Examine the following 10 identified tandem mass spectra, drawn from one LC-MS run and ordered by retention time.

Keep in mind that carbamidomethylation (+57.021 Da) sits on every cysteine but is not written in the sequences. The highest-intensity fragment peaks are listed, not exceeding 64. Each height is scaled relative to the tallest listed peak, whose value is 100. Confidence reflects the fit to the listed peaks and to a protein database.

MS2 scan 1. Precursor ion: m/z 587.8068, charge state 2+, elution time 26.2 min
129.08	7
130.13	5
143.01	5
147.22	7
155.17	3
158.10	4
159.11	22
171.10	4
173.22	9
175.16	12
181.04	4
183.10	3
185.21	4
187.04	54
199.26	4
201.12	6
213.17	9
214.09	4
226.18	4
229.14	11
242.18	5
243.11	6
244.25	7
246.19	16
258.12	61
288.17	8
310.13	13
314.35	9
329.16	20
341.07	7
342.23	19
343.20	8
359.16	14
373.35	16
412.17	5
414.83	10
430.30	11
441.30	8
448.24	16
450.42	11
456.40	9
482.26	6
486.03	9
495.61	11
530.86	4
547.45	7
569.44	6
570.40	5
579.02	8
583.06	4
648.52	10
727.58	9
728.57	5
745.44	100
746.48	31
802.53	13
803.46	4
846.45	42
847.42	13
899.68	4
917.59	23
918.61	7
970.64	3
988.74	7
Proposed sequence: DAAATPTVTATR
P(correct): 98%
Lower-ranked matches: nothing close
Mods: none | Error: +0.1 ppm | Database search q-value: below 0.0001
Peak assignments:
129.08	7	?
130.13	5	?
143.01	5	?
147.22	7	?
155.17	3	?
158.10	4	y1-NH3
159.11	22	a2
171.10	4	?
173.22	9	?
175.16	12	y1
181.04	4	?
183.10	3	?
185.21	4	?
187.04	54	b2
199.26	4	?
201.12	6	?
213.17	9	?
214.09	4	?
226.18	4	?
229.14	11	?
242.18	5	?
243.11	6	?
244.25	7	?
246.19	16	?
258.12	61	b3
288.17	8	?
310.13	13	?
314.35	9	?
329.16	20	b4
341.07	7	?
342.23	19	?
343.20	8	?
359.16	14	?
373.35	16	y7^2
412.17	5	b5-H2O
414.83	10	?
430.30	11	b5 or y4-H2O
441.30	8	?
448.24	16	y4
450.42	11	?
456.40	9	?
482.26	6	?
486.03	9	?
495.61	11	?
530.86	4	?
547.45	7	y5
569.44	6	?
570.40	5	?
579.02	8	?
583.06	4	?
648.52	10	y6
727.58	9	?
728.57	5	?
745.44	100	y7
746.48	31	y7 13C
802.53	13	?
803.46	4	?
846.45	42	y8
847.42	13	y8 13C
899.68	4	?
917.59	23	y9
918.61	7	y9 13C
970.64	3	y10-H2O
988.74	7	?

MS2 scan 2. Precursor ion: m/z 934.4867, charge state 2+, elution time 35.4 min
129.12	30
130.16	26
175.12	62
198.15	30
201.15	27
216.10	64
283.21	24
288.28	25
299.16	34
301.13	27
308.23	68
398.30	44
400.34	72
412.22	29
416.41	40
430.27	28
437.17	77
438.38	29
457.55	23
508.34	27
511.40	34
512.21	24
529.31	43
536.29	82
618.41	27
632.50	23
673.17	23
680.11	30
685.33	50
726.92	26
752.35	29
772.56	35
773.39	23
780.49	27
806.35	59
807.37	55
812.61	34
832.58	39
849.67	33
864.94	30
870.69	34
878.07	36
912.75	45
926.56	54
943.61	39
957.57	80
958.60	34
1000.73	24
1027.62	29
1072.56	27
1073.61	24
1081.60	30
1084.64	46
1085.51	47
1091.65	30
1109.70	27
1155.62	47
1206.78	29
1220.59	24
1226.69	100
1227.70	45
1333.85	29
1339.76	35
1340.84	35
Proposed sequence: VTNTLIAAGAGVDTHYHK
P(correct): 99%
Lower-ranked matches: nothing close
Mods: none | Error: +0.0 ppm | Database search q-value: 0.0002
Peak assignments:
129.12	30	y1-H2O
130.16	26	?
175.12	62	?
198.15	30	?
201.15	27	b2
216.10	64	?
283.21	24	?
288.28	25	?
299.16	34	?
301.13	27	?
308.23	68	?
398.30	44	b4-H2O
400.34	72	?
412.22	29	?
416.41	40	b4
430.27	28	y3-NH3
437.17	77	?
438.38	29	?
457.55	23	?
508.34	27	?
511.40	34	b5-H2O
512.21	24	?
529.31	43	b5
536.29	82	?
618.41	27	?
632.50	23	?
673.17	23	?
680.11	30	?
685.33	50	y5
726.92	26	y14^2
752.35	29	?
772.56	35	?
773.39	23	?
780.49	27	?
806.35	59	?
807.37	55	?
812.61	34	?
832.58	39	?
849.67	33	?
864.94	30	?
870.69	34	?
878.07	36	?
912.75	45	b10
926.56	54	?
943.61	39	?
957.57	80	?
958.60	34	?
1000.73	24	?
1027.62	29	y9
1072.56	27	?
1073.61	24	?
1081.60	30	?
1084.64	46	y10
1085.51	47	?
1091.65	30	?
1109.70	27	?
1155.62	47	y11
1206.78	29	?
1220.59	24	?
1226.69	100	y12
1227.70	45	y12 13C
1333.85	29	?
1339.76	35	y13
1340.84	35	y13 13C

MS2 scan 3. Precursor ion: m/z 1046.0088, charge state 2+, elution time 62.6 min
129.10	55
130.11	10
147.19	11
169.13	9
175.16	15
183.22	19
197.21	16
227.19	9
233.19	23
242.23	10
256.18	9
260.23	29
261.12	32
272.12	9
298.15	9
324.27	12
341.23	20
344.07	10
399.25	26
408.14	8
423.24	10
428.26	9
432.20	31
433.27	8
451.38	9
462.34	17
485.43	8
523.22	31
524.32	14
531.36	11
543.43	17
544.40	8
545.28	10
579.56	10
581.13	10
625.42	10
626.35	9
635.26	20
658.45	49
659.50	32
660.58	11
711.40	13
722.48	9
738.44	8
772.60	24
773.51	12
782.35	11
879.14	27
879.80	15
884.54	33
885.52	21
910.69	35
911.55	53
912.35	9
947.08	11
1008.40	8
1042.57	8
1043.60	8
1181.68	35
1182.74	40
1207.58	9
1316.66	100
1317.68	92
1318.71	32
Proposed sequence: KAPYFDGMPAEPEPVSDIK
P(correct): 90%
Lower-ranked matches: nothing close
Mods: none | Error: +0.0 ppm | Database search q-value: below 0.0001
Peak assignments:
129.10	55	y1-H2O
130.11	10	?
147.19	11	y1
169.13	9	?
175.16	15	?
183.22	19	b2-NH3
197.21	16	?
227.19	9	?
233.19	23	?
242.23	10	y2-H2O
256.18	9	?
260.23	29	y2
261.12	32	?
272.12	9	?
298.15	9	?
324.27	12	?
341.23	20	?
344.07	10	?
399.25	26	?
408.14	8	?
423.24	10	?
428.26	9	?
432.20	31	?
433.27	8	?
451.38	9	?
462.34	17	y4
485.43	8	?
523.22	31	?
524.32	14	?
531.36	11	?
543.43	17	?
544.40	8	?
545.28	10	?
579.56	10	?
581.13	10	?
625.42	10	?
626.35	9	?
635.26	20	?
658.45	49	y6
659.50	32	?
660.58	11	?
711.40	13	?
722.48	9	b6
738.44	8	?
772.60	24	?
773.51	12	?
782.35	11	?
879.14	27	?
879.80	15	?
884.54	33	y8
885.52	21	y8 13C
910.69	35	?
911.55	53	?
912.35	9	?
947.08	11	?
1008.40	8	?
1042.57	8	?
1043.60	8	?
1181.68	35	y11
1182.74	40	?
1207.58	9	b11
1316.66	100	?
1317.68	92	?
1318.71	32	?

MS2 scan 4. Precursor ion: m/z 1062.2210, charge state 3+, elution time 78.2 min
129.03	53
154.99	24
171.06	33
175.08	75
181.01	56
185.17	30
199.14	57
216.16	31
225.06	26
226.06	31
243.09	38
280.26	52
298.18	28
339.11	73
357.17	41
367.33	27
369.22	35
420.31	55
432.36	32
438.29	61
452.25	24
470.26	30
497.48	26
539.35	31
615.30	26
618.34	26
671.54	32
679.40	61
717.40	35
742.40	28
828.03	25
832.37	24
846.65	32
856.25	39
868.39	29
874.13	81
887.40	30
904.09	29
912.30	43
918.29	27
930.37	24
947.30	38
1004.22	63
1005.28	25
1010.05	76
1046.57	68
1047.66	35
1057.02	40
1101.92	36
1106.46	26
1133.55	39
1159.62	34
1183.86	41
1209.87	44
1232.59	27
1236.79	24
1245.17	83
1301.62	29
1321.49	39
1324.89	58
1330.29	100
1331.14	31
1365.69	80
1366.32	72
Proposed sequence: SAPTVAGLATNTLKLPEYSHSTVEVLNSER
P(correct): 90%
Lower-ranked matches: nothing close
Mods: none | Error: -0.0 ppm | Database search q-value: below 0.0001
Peak assignments:
129.03	53	?
154.99	24	?
171.06	33	?
175.08	75	y1
181.01	56	?
185.17	30	?
199.14	57	?
216.16	31	?
225.06	26	?
226.06	31	?
243.09	38	?
280.26	52	?
298.18	28	?
339.11	73	?
357.17	41	b4
367.33	27	?
369.22	35	?
420.31	55	?
432.36	32	?
438.29	61	?
452.25	24	?
470.26	30	?
497.48	26	?
539.35	31	?
615.30	26	?
618.34	26	y5
671.54	32	?
679.40	61	y12^2 or b8-H2O
717.40	35	y6
742.40	28	?
828.03	25	?
832.37	24	?
846.65	32	y7
856.25	39	?
868.39	29	?
874.13	81	y15^2
887.40	30	?
904.09	29	?
912.30	43	?
918.29	27	?
930.37	24	y16^2
947.30	38	?
1004.22	63	?
1005.28	25	?
1010.05	76	?
1046.57	68	y9
1047.66	35	y9 13C
1057.02	40	?
1101.92	36	y19^2
1106.46	26	?
1133.55	39	y10
1159.62	34	?
1183.86	41	?
1209.87	44	?
1232.59	27	?
1236.79	24	?
1245.17	83	?
1301.62	29	y23^2
1321.49	39	?
1324.89	58	?
1330.29	100	?
1331.14	31	?
1365.69	80	y25^2
1366.32	72	?

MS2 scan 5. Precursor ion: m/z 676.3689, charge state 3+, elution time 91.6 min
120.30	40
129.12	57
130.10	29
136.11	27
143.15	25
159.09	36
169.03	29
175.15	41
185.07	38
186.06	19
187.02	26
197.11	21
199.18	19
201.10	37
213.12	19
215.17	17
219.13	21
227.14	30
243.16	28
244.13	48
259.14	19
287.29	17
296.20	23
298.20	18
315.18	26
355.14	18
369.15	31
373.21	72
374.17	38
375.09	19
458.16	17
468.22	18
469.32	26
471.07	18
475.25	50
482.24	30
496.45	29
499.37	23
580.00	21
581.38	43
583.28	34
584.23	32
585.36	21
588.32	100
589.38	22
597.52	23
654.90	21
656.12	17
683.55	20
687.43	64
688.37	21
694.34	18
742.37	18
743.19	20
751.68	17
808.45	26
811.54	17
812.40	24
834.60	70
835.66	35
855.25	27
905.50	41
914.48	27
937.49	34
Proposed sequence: VPAEALLGGEGQAFVIAQTR
P(correct): 99%
Lower-ranked matches: nothing close
Mods: none | Error: +0.1 ppm | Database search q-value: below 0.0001
Peak assignments:
120.30	40	?
129.12	57	?
130.10	29	?
136.11	27	?
143.15	25	?
159.09	36	?
169.03	29	?
175.15	41	y1
185.07	38	?
186.06	19	?
187.02	26	?
197.11	21	b2
199.18	19	?
201.10	37	?
213.12	19	?
215.17	17	?
219.13	21	?
227.14	30	?
243.16	28	?
244.13	48	?
259.14	19	y2-NH3
287.29	17	?
296.20	23	?
298.20	18	?
315.18	26	?
355.14	18	?
369.15	31	?
373.21	72	?
374.17	38	?
375.09	19	?
458.16	17	?
468.22	18	b5
469.32	26	b10^2
471.07	18	?
475.25	50	y4
482.24	30	?
496.45	29	?
499.37	23	?
580.00	21	?
581.38	43	b6
583.28	34	?
584.23	32	?
585.36	21	?
588.32	100	y5
589.38	22	y5 13C
597.52	23	b13^2
654.90	21	?
656.12	17	?
683.55	20	?
687.43	64	y6
688.37	21	y6 13C
694.34	18	b7
742.37	18	?
743.19	20	?
751.68	17	?
808.45	26	b9
811.54	17	?
812.40	24	b17^2
834.60	70	y7
835.66	35	y7 13C
855.25	27	?
905.50	41	y8
914.48	27	?
937.49	34	b10

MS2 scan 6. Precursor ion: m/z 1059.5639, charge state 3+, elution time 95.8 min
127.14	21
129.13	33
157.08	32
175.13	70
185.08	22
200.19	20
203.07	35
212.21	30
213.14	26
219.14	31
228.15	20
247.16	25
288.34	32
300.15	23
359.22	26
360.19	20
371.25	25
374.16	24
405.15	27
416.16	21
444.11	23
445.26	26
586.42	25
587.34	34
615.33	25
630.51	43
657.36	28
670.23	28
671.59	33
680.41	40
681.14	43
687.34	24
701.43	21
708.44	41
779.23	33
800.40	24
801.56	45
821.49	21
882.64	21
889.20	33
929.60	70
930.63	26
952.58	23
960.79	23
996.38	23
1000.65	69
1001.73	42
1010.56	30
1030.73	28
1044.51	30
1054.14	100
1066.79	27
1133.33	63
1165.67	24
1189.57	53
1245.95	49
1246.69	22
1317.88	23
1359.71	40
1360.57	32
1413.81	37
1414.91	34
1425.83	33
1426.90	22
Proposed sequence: GVDTSNLLISADAHLLMPYHVAIDKVVER
P(correct): 90%
Lower-ranked matches: nothing close
Mods: none | Error: -0.0 ppm | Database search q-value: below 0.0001
Peak assignments:
127.14	21	?
129.13	33	a2
157.08	32	b2
175.13	70	y1
185.08	22	?
200.19	20	?
203.07	35	?
212.21	30	?
213.14	26	?
219.14	31	?
228.15	20	?
247.16	25	?
288.34	32	?
300.15	23	?
359.22	26	?
360.19	20	?
371.25	25	?
374.16	24	?
405.15	27	?
416.16	21	?
444.11	23	?
445.26	26	?
586.42	25	?
587.34	34	?
615.33	25	?
630.51	43	y5
657.36	28	?
670.23	28	?
671.59	33	?
680.41	40	?
681.14	43	?
687.34	24	b7
701.43	21	?
708.44	41	?
779.23	33	y13^2
800.40	24	b8
801.56	45	?
821.49	21	?
882.64	21	?
889.20	33	?
929.60	70	y8
930.63	26	y8 13C
952.58	23	?
960.79	23	y16^2
996.38	23	y17^2
1000.65	69	b10
1001.73	42	b10 13C
1010.56	30	?
1030.73	28	?
1044.51	30	?
1054.14	100	?
1066.79	27	?
1133.33	63	?
1165.67	24	y10
1189.57	53	y21^2
1245.95	49	y22^2
1246.69	22	?
1317.88	23	?
1359.71	40	y24^2
1360.57	32	?
1413.81	37	?
1414.91	34	?
1425.83	33	y12
1426.90	22	y12 13C

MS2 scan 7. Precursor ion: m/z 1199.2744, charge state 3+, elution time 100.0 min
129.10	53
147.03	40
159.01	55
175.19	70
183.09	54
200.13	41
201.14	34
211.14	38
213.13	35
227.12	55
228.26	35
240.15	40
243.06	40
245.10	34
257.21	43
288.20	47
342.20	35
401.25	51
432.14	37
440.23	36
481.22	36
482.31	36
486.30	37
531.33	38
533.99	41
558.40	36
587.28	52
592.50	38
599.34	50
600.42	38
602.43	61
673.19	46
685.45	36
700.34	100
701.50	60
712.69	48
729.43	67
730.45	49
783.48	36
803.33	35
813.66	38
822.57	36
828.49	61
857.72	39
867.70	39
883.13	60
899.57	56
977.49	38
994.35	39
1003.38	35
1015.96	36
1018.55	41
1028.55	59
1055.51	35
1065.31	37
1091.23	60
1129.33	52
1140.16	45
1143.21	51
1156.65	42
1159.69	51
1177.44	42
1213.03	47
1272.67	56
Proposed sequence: ELRAETPEQQQLSLLDDSDGVDEQAVQTVILR
P(correct): 90%
Lower-ranked matches: nothing close
Mods: none | Error: +0.0 ppm | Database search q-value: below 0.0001
Peak assignments:
129.10	53	?
147.03	40	?
159.01	55	?
175.19	70	y1
183.09	54	?
200.13	41	b3^2
201.14	34	?
211.14	38	?
213.13	35	?
227.12	55	?
228.26	35	?
240.15	40	?
243.06	40	b2
245.10	34	?
257.21	43	?
288.20	47	y2
342.20	35	?
401.25	51	y3
432.14	37	?
440.23	36	?
481.22	36	?
482.31	36	y4-H2O
486.30	37	?
531.33	38	?
533.99	41	?
558.40	36	?
587.28	52	?
592.50	38	?
599.34	50	b5
600.42	38	?
602.43	61	?
673.19	46	?
685.45	36	?
700.34	100	b6
701.50	60	?
712.69	48	?
729.43	67	y6
730.45	49	?
783.48	36	?
803.33	35	?
813.66	38	?
822.57	36	?
828.49	61	y7
857.72	39	?
867.70	39	?
883.13	60	?
899.57	56	y8
977.49	38	?
994.35	39	?
1003.38	35	?
1015.96	36	?
1018.55	41	?
1028.55	59	?
1055.51	35	?
1065.31	37	?
1091.23	60	?
1129.33	52	?
1140.16	45	?
1143.21	51	?
1156.65	42	y10
1159.69	51	?
1177.44	42	?
1213.03	47	?
1272.67	56	?

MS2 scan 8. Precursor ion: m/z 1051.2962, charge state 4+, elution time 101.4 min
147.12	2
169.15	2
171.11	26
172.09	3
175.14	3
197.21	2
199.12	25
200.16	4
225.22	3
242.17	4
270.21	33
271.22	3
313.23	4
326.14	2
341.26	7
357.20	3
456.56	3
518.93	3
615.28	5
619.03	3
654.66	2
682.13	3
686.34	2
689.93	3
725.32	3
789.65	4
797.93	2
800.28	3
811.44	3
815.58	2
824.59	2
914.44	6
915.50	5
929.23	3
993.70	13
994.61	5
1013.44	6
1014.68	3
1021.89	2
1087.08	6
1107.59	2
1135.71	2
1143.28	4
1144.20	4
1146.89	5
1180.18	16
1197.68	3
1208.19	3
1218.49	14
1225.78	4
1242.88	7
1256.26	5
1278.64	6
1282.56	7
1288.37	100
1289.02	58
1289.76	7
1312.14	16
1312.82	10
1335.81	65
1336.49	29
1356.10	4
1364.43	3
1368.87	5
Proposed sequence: VVAAPLDVTRPEQVTAAAQLADERFGGVDVLVNNAGYGYR
P(correct): 90%
Lower-ranked matches: nothing close
Mods: none | Error: +0.0 ppm | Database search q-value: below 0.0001
Peak assignments:
147.12	2	?
169.15	2	?
171.11	26	a2 or b4^2
172.09	3	?
175.14	3	y1
197.21	2	?
199.12	25	b2
200.16	4	?
225.22	3	?
242.17	4	a3
270.21	33	b3
271.22	3	?
313.23	4	a4
326.14	2	?
341.26	7	b4
357.20	3	?
456.56	3	?
518.93	3	?
615.28	5	y5
619.03	3	?
654.66	2	?
682.13	3	?
686.34	2	y6
689.93	3	?
725.32	3	?
789.65	4	?
797.93	2	?
800.28	3	?
811.44	3	?
815.58	2	?
824.59	2	b16^2
914.44	6	y8
915.50	5	?
929.23	3	?
993.70	13	y18^2
994.61	5	?
1013.44	6	y9
1014.68	3	?
1021.89	2	?
1087.08	6	?
1107.59	2	?
1135.71	2	?
1143.28	4	y21^2
1144.20	4	?
1146.89	5	?
1180.18	16	?
1197.68	3	?
1208.19	3	?
1218.49	14	?
1225.78	4	y11
1242.88	7	?
1256.26	5	?
1278.64	6	?
1282.56	7	?
1288.37	100	y36^3
1289.02	58	b38^3
1289.76	7	?
1312.14	16	y37^3
1312.82	10	?
1335.81	65	y38^3
1336.49	29	?
1356.10	4	?
1364.43	3	y26^2
1368.87	5	?

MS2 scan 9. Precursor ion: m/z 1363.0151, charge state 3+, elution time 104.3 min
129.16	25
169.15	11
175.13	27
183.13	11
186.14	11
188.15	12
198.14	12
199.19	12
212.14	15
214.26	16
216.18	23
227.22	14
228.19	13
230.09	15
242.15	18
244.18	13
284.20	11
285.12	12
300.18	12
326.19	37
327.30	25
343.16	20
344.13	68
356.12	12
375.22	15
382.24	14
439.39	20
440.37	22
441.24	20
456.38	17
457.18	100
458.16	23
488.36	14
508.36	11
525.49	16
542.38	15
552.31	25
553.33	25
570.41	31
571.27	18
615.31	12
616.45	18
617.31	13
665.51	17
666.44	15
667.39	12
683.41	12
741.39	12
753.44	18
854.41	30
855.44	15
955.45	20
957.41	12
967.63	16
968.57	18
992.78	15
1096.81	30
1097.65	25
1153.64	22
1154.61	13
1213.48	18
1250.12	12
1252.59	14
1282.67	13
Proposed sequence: NTQLLLQQESGTTRPIDPWGGSYYVEWLTHQLAER
P(correct): 90%
Lower-ranked matches: nothing close
Mods: none | Error: -0.0 ppm | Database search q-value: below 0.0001
Peak assignments:
129.16	25	?
169.15	11	?
175.13	27	y1
183.13	11	?
186.14	11	?
188.15	12	a2 or y3^2
198.14	12	b2-H2O
199.19	12	?
212.14	15	?
214.26	16	?
216.18	23	b2
227.22	14	?
228.19	13	?
230.09	15	?
242.15	18	?
244.18	13	?
284.20	11	?
285.12	12	?
300.18	12	?
326.19	37	b3-H2O
327.30	25	?
343.16	20	?
344.13	68	b3
356.12	12	?
375.22	15	y3
382.24	14	?
439.39	20	?
440.37	22	?
441.24	20	?
456.38	17	?
457.18	100	b4
458.16	23	b4 13C
488.36	14	y4
508.36	11	?
525.49	16	?
542.38	15	a5
552.31	25	b5-H2O
553.33	25	?
570.41	31	b5
571.27	18	?
615.31	12	?
616.45	18	y5
617.31	13	?
665.51	17	b6-H2O
666.44	15	?
667.39	12	?
683.41	12	b6
741.39	12	?
753.44	18	y6
854.41	30	y7
855.44	15	y7 13C
955.45	20	?
957.41	12	?
967.63	16	y8
968.57	18	?
992.78	15	?
1096.81	30	y18^2
1097.65	25	?
1153.64	22	y9
1154.61	13	y9 13C
1213.48	18	?
1250.12	12	?
1252.59	14	?
1282.67	13	y10

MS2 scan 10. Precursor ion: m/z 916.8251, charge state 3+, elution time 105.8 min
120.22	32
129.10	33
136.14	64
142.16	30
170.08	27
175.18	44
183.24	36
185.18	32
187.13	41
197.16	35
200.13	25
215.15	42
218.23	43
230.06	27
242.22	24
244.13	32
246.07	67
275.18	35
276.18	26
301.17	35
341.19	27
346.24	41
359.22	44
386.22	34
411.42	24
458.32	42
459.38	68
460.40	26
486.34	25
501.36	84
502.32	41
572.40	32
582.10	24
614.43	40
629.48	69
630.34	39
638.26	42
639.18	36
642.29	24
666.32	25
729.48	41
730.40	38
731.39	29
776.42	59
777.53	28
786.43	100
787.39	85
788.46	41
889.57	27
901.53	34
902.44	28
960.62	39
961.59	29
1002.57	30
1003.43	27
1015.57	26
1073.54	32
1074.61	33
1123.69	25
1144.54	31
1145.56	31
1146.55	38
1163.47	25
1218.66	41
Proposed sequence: ITFTTSAGVHAEPLAEYALFGLLAGAK
P(correct): 90%
Lower-ranked matches: nothing close
Mods: none | Error: +0.0 ppm | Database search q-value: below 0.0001
Peak assignments:
120.22	32	immonium F
129.10	33	y1-H2O
136.14	64	immonium Y
142.16	30	?
170.08	27	?
175.18	44	?
183.24	36	?
185.18	32	?
187.13	41	a2
197.16	35	b2-H2O
200.13	25	y2-H2O
215.15	42	b2
218.23	43	y2
230.06	27	y5^2
242.22	24	?
244.13	32	?
246.07	67	?
275.18	35	y3
276.18	26	?
301.17	35	?
341.19	27	?
346.24	41	y4
359.22	44	?
386.22	34	?
411.42	24	?
458.32	42	?
459.38	68	y5
460.40	26	y5 13C
486.34	25	?
501.36	84	?
502.32	41	?
572.40	32	y6
582.10	24	?
614.43	40	?
629.48	69	y7
630.34	39	?
638.26	42	?
639.18	36	?
642.29	24	?
666.32	25	?
729.48	41	?
730.40	38	?
731.39	29	?
776.42	59	y8
777.53	28	y8 13C
786.43	100	?
787.39	85	?
788.46	41	?
889.57	27	y9
901.53	34	?
902.44	28	?
960.62	39	y10
961.59	29	y10 13C
1002.57	30	?
1003.43	27	?
1015.57	26	b10
1073.54	32	?
1074.61	33	?
1123.69	25	y11
1144.54	31	?
1145.56	31	b22^2
1146.55	38	?
1163.47	25	?
1218.66	41	?

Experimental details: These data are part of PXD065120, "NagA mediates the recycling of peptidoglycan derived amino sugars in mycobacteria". Source species: Mycolicibacterium smegmatis. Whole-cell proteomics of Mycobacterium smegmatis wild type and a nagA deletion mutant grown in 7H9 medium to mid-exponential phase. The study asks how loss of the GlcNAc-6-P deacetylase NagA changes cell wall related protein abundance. Proteins were cut into peptides with trypsin. MS/MS acquired on Orbitrap Fusion. The fragment scans are low resolution (about ±0.5 m/z).